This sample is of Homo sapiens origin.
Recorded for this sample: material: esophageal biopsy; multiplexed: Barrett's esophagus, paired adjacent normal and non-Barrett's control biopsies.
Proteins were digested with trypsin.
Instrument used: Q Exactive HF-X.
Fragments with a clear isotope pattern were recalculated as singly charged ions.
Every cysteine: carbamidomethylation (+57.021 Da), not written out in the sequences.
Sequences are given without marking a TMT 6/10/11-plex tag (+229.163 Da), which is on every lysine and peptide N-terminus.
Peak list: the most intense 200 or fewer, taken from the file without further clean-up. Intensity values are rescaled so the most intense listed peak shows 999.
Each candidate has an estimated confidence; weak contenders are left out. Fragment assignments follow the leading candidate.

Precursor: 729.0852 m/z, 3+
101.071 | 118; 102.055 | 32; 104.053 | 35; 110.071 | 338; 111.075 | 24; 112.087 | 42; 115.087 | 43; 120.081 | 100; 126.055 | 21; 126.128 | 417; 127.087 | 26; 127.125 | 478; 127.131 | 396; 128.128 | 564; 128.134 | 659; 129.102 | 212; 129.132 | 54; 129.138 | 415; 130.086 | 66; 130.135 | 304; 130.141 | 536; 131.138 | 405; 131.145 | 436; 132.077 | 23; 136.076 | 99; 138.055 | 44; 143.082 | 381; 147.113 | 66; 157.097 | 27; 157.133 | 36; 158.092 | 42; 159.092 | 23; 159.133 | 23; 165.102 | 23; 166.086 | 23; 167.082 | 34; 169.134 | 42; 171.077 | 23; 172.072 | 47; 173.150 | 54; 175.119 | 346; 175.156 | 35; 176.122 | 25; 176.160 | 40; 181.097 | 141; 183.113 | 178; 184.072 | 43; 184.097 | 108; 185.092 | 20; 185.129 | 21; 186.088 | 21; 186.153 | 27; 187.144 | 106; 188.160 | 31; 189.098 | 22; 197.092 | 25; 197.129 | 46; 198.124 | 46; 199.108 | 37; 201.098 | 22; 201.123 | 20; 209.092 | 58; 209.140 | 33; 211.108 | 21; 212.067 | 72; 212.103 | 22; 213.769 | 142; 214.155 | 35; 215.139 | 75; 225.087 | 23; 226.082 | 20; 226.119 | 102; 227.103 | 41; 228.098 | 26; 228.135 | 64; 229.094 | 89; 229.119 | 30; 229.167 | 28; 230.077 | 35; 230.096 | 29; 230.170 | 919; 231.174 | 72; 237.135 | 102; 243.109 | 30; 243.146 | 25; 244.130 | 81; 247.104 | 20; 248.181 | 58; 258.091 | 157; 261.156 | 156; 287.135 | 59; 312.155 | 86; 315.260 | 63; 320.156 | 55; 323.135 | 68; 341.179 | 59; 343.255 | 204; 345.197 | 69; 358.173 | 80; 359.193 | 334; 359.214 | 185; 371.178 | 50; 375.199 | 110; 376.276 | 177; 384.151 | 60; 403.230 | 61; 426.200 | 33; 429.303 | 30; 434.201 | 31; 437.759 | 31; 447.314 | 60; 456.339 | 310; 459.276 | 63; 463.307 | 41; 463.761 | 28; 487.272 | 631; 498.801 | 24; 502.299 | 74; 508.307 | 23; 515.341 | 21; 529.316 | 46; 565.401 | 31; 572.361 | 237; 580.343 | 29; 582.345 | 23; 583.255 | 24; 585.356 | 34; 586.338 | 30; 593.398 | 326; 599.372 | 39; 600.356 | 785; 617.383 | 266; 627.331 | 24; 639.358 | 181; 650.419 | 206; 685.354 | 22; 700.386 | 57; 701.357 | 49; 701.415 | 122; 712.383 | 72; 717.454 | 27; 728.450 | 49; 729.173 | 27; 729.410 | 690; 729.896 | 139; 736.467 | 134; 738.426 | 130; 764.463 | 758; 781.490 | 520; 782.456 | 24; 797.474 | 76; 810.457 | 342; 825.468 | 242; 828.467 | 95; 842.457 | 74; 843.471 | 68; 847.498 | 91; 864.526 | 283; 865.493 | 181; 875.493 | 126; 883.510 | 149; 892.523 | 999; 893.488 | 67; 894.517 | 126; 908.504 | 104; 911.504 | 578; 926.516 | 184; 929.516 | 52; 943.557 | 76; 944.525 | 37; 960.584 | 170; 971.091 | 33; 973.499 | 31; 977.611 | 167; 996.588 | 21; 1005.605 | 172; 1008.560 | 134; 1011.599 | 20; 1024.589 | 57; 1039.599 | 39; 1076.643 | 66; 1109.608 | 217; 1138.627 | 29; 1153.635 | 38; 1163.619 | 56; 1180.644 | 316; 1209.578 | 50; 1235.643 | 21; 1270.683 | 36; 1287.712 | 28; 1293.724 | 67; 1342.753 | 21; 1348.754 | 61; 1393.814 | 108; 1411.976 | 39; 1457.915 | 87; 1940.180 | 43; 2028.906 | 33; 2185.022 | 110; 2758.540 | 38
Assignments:
y1 +R: 175.12
y3 +ID: 403.23
y4 +V: 502.30
y5 +H: 639.36
y6 +V: 738.43
y8 +GV: 894.52
y9 +N: 1008.56
y10 +T: 1109.61
y11 +A: 1180.64
y12 +I: 1293.72
b1 +I: 343.26
b2 +I: 456.34
b3 +H: 593.40
b4 +G: 650.42
b5 +N: 764.46
b6 +Q: 892.52
b7 +I: 1005.61
b8 +A: 1076.64
b11 +TNG: 1348.75
y1-NH3: 158.09
y11-NH3: 1163.62
b6-NH3: 875.49
b6-H2O++: 437.76
b9-H2O++: 580.34
a1: 315.26
a3: 565.40
a5: 736.47
a6: 864.53
a7: 977.61
ATN internal: 287.14
imm(Q): 101.07
imm(H): 110.07
imm(R-NH3): 112.09
intact tag: 230.17
reporter ion: 126.13
reporter ion: 127.13
reporter ion: 127.13
reporter ion: 128.13
reporter ion: 128.13
reporter ion: 129.13
reporter ion: 129.14
reporter ion: 130.14
reporter ion: 130.14
reporter ion: 131.14
reporter ion: 131.15
imm(H) M+1: 111.08
y1 M+1: 176.12
intact tag M+1: 231.17
Putative peptide: IIHGNQIATNGVVHVIDR (99%)
Modifications: only the fixed ones; Calculated monoisotopic mass: 2184.2330 Da; Bonds covered: 16 of 17; From protein: Periostin (POSTN, Q15063); Residues: 211-228; Species: Homo sapiens; Observed mass: 2184.234 Da; Order not fixed by the main ion series: I16-D17